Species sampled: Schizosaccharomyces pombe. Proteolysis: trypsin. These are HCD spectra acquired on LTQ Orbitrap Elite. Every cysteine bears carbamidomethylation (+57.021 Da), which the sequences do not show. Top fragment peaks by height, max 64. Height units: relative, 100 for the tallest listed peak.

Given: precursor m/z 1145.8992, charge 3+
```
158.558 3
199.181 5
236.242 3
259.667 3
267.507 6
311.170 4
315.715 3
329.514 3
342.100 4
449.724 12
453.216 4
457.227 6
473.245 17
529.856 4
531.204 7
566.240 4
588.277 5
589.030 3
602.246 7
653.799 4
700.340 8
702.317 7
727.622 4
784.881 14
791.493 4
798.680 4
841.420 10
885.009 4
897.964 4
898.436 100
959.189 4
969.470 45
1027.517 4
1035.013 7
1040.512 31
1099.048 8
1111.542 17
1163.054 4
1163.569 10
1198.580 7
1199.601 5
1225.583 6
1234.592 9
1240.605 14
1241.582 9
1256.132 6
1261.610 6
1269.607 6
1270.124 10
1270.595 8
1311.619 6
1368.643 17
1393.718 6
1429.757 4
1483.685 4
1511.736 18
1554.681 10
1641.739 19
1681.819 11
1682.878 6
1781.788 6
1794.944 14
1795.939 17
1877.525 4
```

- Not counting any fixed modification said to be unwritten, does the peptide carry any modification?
  Nope.

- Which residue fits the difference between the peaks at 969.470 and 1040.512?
  Taking the difference yields 71.042, in agreement with alanine (A), residue mass 71.037.

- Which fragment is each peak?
  473.245 y4, 588.277 y5, 702.317 y6, 898.436 y8, 449.724 y8++, 969.470 y9, 1040.512 y10, 1111.542 y11, 1240.605 y12, 1311.619 y13, 1368.643 y14, 1554.681 y16, 1641.739 y17, 457.227 b4, 1027.517 b9, 1270.595 b11, 1511.736 b13, 784.881 b14++, 841.420 b15++, 1794.944 b16, 897.964 b16++, 1163.054 b22++, 1198.580 b23++, 1269.607 b25++, 1225.583 b24-NH3++, 199.181 a2, 311.170 internal PVN, 1795.939 b16 M+1

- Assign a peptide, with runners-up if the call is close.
  LLDDLEAKENEQLGLISGEGAEAAAPVNDPNSR, probability 0.99

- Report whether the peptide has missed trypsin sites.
  Number missed: 1, directly after K8.

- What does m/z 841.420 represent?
  You are looking at b15++ at m/z 841.420, which corresponds to the first 15 residues (LLDDLEAKENEQLGL), charge 2+.

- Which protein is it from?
  Pre-mRNA-splicing factor cdc5 (cdc5, P39964), residues 101 to 133.

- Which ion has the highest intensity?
  m/z 898.436 is y8: the last 8 residues (PVNDPNSR), charge 1+.